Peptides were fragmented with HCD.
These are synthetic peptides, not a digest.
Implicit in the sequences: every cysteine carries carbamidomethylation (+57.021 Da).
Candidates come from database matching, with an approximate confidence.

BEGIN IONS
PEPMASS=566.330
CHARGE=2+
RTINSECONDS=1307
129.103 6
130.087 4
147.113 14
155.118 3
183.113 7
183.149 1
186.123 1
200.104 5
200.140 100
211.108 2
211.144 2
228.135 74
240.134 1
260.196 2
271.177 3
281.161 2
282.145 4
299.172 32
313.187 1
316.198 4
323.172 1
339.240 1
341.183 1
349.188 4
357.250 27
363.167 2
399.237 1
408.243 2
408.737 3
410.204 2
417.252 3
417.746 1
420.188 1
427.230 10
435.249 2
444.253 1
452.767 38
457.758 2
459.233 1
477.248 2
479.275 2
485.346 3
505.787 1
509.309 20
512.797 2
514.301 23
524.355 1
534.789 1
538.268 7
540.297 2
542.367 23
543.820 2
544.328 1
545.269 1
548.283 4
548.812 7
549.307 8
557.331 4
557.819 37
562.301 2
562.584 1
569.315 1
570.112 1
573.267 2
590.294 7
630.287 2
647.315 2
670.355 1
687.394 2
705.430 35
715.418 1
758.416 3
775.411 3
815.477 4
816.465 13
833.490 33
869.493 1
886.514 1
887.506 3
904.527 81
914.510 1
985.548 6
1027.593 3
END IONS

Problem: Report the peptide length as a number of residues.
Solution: 10 residues in total.

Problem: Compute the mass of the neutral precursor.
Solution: The neutral mass is 1130.645 Da, from (m/z − 1.00728) × 2.

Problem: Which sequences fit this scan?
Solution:
- NLAQYGKPIK [99%]

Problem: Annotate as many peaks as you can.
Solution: a2 (200.140), y8 (904.527), b2 (228.135), y8++ (452.767), precursor-NH3++ (557.819), y6 (705.430), y7 (833.490), b3 (299.172), y3 (357.250), y5 (542.367), y9++ (509.309), y1 (147.113), y7-NH3 (816.465), b4 (427.230), b5 (590.294), b9 (985.548), y1-H2O (129.103), int AQ (200.104), b3-NH3 (282.145), int YGK (349.188), y1-NH3 (130.087), precursor-H2O++ (557.331), y4 (485.346), y7-NH3++ (408.737), y7++ (417.252), a3 (271.177), y8-NH3 (887.506), b7 (775.411), a5 (562.301), b5-NH3 (573.267), int AQY (363.167), int QYGK (477.248), b3-H2O (281.161), b2-NH3 (211.108), b6 (647.315), b4-NH3 (410.204), y2 (260.196), int PI (211.144), b6-NH3 (630.287), int LAQ (313.187), int GK (186.123), int PI-CO (183.149), int AQYG (420.188), y3-H2O (339.240), y8-NH3++ (444.253), a4 (399.237)

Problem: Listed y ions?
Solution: y1, y2, y3, y4, y5, y6, y7, y8 and y9.

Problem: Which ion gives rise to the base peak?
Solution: m/z 200.140 is identified as a2, representing the first 2 residues (NL), charge 1+, minus CO.

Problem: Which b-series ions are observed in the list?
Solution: b2, b3, b4, b5, b6, b7 and b9.

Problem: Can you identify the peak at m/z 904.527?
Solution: m/z 904.527 is due to y8, that is, the last 8 residues (AQYGKPIK), charge 1+.